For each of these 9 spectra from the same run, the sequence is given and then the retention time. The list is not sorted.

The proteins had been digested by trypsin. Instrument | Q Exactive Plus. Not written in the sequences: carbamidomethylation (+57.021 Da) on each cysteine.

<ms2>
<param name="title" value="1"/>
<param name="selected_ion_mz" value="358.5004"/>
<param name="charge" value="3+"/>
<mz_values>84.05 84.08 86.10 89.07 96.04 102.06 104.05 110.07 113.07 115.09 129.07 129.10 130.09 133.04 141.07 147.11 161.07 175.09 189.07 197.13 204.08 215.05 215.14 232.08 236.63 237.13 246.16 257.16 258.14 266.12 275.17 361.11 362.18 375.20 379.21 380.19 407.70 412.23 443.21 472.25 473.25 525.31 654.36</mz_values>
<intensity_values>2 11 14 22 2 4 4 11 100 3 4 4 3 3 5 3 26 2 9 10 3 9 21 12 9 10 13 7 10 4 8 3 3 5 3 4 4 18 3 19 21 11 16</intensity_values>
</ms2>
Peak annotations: 147.11: y(1) +K, 275.17: y(2) +Q, 412.23: y(3) +H, 525.31: y(4) +I, 654.36: y(5) +E, 407.70: y(6)²⁺ +C, 443.21: y(7)²⁺ +A, 189.07: b(2) +GM, 129.10: y(1)-H2O, 130.09: y(1)-NH3, 257.16: y(2)-H2O, 258.14: y(2)-NH3, 161.07: a(2), 362.18: int(EIH-H2O), 379.21: int(IHQ), 380.19: int(EIH), 84.05: imm(E-H2O), 84.08: imm(K-NH3), 86.10: imm(L/I), 102.06: imm(E), 104.05: imm(M), 110.07: imm(H), 133.04: imm(C(cam))
Matches:
#1 GMACEIHQK - 99%
Retention time: 28.0 min

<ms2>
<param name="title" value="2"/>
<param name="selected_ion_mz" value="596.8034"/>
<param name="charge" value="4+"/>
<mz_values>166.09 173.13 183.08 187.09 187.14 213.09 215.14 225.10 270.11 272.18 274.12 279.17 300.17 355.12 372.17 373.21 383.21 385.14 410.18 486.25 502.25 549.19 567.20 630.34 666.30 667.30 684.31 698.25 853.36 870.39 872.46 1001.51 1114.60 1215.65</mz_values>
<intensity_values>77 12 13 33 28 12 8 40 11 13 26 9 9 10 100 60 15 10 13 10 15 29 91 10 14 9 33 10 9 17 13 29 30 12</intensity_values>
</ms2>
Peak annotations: 373.21: y(3) +PEK, 502.25: y(4) +E, 630.34: y(5) +K, 1001.51: y(8) +EEL, 1114.60: y(9) +I, 1215.65: y(10) +T, 225.10: b(2) +SH, 372.17: b(3) +F, 684.31: b(6) +PQS, 870.39: b(7) +W, 666.30: b(6)-H2O, 853.36: b(7)-NH3, 187.14: int(TI-CO), 215.14: int(TI), 272.18: int(WL-CO), 274.12: int(SW), 300.17: int(WL), 486.25: int(WLW)
Matches:
#1 SHFPQSWLWTIEELKEPEK - 99%
Retention time: 148.3 min

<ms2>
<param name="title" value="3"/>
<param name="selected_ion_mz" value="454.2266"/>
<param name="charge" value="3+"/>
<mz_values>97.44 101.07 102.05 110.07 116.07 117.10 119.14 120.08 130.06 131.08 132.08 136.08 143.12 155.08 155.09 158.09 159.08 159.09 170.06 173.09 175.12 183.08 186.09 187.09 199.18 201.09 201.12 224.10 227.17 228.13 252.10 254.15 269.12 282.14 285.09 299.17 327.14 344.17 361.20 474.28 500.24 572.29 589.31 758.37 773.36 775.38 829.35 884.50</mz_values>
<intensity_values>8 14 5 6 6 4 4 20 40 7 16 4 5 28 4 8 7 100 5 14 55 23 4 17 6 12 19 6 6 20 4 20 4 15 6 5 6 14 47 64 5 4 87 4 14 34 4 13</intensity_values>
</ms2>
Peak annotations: 175.12: y(1) +R, 361.20: y(2) +W, 474.28: y(3) +L, 589.31: y(4) +D, 775.38: y(5) +W, 201.09: b(2) +EA, 158.09: y(1)-NH3, 344.17: y(2)-NH3, 183.08: b(2)-H2O, 282.14: b(3)-H2O, 102.05: a(1), 173.09: a(2), 186.09: int(QG), 228.13: int(VQ), 299.17: int(AVQ), 101.07: imm(Q), 159.09: imm(W)
Matches:
#1 EAVQGTWDLWR - 99%
Retention time: 122.4 min

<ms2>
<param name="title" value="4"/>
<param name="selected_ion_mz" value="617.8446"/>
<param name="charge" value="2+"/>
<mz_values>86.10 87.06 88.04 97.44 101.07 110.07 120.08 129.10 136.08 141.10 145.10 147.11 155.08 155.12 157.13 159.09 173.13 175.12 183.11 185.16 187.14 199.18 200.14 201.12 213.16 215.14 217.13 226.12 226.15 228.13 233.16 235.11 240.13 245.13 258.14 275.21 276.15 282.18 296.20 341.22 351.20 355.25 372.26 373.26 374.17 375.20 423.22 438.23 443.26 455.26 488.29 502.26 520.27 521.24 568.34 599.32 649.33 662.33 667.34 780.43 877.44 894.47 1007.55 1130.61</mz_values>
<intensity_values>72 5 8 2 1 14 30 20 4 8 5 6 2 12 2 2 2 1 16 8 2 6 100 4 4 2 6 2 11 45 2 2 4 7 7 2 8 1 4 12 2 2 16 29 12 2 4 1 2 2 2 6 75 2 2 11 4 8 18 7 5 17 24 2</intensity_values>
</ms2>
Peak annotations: 147.11: y(1) +K, 276.15: y(2) +E, 423.22: y(3) +F, 520.27: y(4) +P, 667.34: y(5) +F, 780.43: y(6) +L, 894.47: y(7) +N, 1007.55: y(8) +I, 228.13: b(2) +NI, 341.22: b(3) +I, 455.26: b(4) +N, 568.34: b(5) +L, 129.10: y(1)-H2O, 258.14: y(2)-H2O, 502.26: y(4)-H2O, 649.33: y(5)-H2O, 877.44: y(7)-NH3, 438.23: b(4)-NH3, 87.06: a(1), 200.14: a(2), 217.13: int(FP-CO), 245.13: int(FP), 374.17: int(PFE), 375.20: int(NLF), 488.29: int(INLF), 521.24: int(FPFE), 86.10: imm(L/I), 120.08: imm(F)
Matches:
#1 NIINLFPFEK - 99%
Retention time: 152.9 min

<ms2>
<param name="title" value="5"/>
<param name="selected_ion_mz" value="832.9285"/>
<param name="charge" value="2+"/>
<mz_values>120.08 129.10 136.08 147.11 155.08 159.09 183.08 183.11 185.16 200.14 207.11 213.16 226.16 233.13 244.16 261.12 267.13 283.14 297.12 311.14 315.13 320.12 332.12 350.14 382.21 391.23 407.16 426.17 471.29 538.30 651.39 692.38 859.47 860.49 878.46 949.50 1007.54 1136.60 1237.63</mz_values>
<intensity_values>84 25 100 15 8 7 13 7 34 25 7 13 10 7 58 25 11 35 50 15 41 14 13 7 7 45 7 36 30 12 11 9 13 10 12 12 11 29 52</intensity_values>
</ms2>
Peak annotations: 147.11: y(1) +K, 244.16: y(2) +P, 391.23: y(3) +F, 538.30: y(4) +F, 651.39: y(5) +L, 1007.54: y(8) +DQI, 1136.60: y(9) +E, 1237.63: y(10) +T, 315.13: b(3) +EAN, 129.10: y(1)-H2O, 226.16: y(2)-H2O, 183.08: b(2)-H2O, 297.12: b(3)-H2O, 120.08: imm(F)
Matches:
#1 EANLTEDQILFFPK - 99%
Retention time: 139.4 min

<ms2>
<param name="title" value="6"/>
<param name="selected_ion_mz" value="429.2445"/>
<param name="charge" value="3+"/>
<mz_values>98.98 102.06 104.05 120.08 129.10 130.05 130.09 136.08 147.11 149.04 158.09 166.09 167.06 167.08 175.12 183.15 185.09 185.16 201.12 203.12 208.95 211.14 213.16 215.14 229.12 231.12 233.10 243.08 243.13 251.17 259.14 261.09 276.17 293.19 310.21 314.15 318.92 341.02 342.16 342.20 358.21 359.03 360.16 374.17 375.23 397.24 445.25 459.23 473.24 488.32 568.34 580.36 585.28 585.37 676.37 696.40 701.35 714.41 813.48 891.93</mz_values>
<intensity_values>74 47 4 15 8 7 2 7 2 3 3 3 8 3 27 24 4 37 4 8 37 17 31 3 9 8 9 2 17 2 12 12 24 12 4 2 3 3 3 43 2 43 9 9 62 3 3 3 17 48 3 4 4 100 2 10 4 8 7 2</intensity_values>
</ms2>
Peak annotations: 175.12: y(1) +R, 276.17: y(2) +T, 375.23: y(3) +V, 488.32: y(4) +L, 585.37: y(5) +P, 293.19: y(5)²⁺, 714.41: y(6) +E, 813.48: y(7) +V, 213.16: b(2) +VL, 342.20: b(3) +E, 473.24: b(4) +M, 701.35: b(6) +VE, 158.09: y(1)-NH3, 259.14: y(2)-NH3, 358.21: y(3)-NH3, 568.34: y(5)-NH3, 696.40: y(6)-H2O, 185.16: a(2), 445.25: a(4), 183.15: int(PL-CO), 201.12: int(VT), 203.12: int(MV-CO), 211.14: int(PL), 215.14: int(LE-CO), 229.12: int(VE), 231.12: int(MV), 233.10: int(EM-CO), 243.08: int(EM-H2O), 243.13: int(LE), 261.09: int(EM), 310.21: int(PLV), 360.16: int(EMV), 374.17: int(LEM), 102.06: imm(E), 104.05: imm(M)
Matches:
#1 VLEMVEPLVTR - 99%
Retention time: 113.2 min

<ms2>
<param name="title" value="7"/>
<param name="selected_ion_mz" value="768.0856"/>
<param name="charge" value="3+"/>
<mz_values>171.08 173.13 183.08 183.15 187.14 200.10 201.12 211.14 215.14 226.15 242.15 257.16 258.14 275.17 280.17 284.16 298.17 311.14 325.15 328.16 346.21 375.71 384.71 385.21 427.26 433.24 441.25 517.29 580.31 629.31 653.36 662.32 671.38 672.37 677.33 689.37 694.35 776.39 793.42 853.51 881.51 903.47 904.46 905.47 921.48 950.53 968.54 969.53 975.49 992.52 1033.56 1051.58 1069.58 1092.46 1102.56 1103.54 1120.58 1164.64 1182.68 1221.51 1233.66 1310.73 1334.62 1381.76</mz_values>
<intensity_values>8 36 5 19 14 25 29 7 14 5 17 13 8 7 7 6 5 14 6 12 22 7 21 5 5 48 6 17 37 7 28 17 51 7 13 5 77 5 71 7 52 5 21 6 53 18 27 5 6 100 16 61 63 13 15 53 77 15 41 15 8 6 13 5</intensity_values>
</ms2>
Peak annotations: 275.17: y(2) +QK, 346.21: y(3) +A, 433.24: y(4) +S, 580.31: y(5) +F, 694.35: y(6) +N, 793.42: y(7) +V, 921.48: y(8) +Q, 992.52: y(9) +A, 1120.58: y(10) +Q, 1233.66: y(11) +I, 226.15: b(2) +KP, 242.15: b(5)²⁺ +IGS, 671.38: b(7) +TS, 384.71: b(8)²⁺ +P, 881.51: b(9) +I, 441.25: b(9)²⁺, 968.54: b(10) +S, 1069.58: b(11) +T, 1182.68: b(12) +I, 1310.73: b(13) +Q, 1381.76: b(14) +A, 257.16: y(2)-H2O, 258.14: y(2)-NH3, 677.33: y(6)-NH3, 776.39: y(7)-NH3, 903.47: y(8)-H2O, 904.46: y(8)-NH3, 975.49: y(9)-NH3, 1102.56: y(10)-H2O, 1103.54: y(10)-NH3, 284.16: b(6)-NH3²⁺, 653.36: b(7)-H2O, 375.71: b(8)-H2O²⁺, 950.53: b(10)-H2O, 1051.58: b(11)-H2O, 1164.64: b(12)-H2O, 853.51: a(9), 173.13: int(IS-CO), 183.15: int(PI-CO), 187.14: int(TI-CO), 200.10: int(QA), 201.12: int(IS), 211.14: int(PI), 215.14: int(TI), 280.17: int(SPI-H2O), 298.17: int(SPI), 328.16: int(QAQ)
Matches:
#1 KPIGSTSPISTIQAQVNFSAQK - 99%
Retention time: 109.7 min

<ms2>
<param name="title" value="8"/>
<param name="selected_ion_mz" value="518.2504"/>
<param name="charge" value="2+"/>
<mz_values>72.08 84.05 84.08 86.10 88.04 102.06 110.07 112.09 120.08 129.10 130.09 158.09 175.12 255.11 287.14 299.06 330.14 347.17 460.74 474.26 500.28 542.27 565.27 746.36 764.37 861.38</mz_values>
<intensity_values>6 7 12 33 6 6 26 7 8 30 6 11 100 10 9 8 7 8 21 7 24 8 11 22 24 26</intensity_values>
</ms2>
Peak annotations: 175.12: y(1) +R, 347.17: y(3) +GD, 565.27: y(5) +AF, 764.37: y(7) +AQ, 460.74: y(8)²⁺ +R, 542.27: b(5), 746.36: b(7) +FG, 861.38: b(8) +D, 158.09: y(1)-NH3, 330.14: y(3)-NH3, 255.11: b(2)-NH3, 88.04: a(1), 84.05: imm(Q-NH3), 112.09: imm(R-NH3), 120.08: imm(F)
Matches:
#1 DRAQAFGDR - 99%
Retention time: 27.8 min

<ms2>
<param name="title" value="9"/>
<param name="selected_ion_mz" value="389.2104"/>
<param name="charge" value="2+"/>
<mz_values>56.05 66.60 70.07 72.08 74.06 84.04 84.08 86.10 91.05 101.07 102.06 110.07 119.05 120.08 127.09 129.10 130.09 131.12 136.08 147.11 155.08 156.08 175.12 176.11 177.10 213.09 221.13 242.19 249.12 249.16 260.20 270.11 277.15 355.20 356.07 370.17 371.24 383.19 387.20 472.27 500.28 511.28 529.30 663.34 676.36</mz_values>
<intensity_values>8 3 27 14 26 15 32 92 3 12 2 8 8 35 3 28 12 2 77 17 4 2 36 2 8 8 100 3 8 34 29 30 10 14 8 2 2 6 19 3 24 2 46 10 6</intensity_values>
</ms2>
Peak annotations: 147.11: y(1) +K, 260.20: y(2) +L, 472.27: y(4) +PD, 529.30: y(5) +G, 676.36: y(6) +F, 249.12: b(2) +TF, 129.10: y(1)-H2O, 130.09: y(1)-NH3, 242.19: y(2)-H2O, 511.28: y(5)-H2O, 74.06: a(1), 221.13: a(2), 127.09: int(GP-CO), 155.08: int(GP), 213.09: int(PD), 270.11: int(GPD), 383.19: int(GPDL), 70.07: imm(P), 84.08: imm(K-NH3), 86.10: imm(L/I), 120.08: imm(F)
Matches:
#1 TFGPDLK - 99%
Retention time: 61.5 min